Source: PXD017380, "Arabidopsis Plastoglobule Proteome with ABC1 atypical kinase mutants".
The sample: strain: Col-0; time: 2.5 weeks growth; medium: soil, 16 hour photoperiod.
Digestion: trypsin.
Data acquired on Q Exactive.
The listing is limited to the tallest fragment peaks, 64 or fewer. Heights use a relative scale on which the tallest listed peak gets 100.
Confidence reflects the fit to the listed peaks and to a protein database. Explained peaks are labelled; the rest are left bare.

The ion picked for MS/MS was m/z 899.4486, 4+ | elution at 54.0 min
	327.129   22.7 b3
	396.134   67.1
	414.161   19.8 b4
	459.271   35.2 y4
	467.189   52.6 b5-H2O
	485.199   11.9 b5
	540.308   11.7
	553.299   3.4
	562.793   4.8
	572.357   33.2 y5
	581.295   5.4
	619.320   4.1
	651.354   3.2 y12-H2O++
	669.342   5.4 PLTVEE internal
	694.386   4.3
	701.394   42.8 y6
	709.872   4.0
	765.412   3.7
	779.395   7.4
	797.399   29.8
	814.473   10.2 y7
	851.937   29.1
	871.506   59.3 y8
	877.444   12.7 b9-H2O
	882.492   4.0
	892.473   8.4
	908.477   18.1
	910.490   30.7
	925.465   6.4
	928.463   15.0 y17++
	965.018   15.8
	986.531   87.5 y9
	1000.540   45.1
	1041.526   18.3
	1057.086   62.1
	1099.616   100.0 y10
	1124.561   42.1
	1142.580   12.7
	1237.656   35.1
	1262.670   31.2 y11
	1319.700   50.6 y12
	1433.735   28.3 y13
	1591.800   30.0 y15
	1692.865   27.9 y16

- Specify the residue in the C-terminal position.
  R, arginine.

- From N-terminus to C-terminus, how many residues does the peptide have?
  33 amino acid residues.

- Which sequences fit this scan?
  1. (pyro)-QSQSAPLTVEEQIMTIYTGTNGYLDGLEIGQVR (secure, 99%)

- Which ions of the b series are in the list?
  b3, b4 and b5.

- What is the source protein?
  ATP synthase subunit alpha, chloroplastic (atpA, P56757), residues 423 to 455.

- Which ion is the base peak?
  m/z 1099.616 = y10; the last 10 residues (LDGLEIGQVR), charge 1+.

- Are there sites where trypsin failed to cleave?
  Missed sites: 0.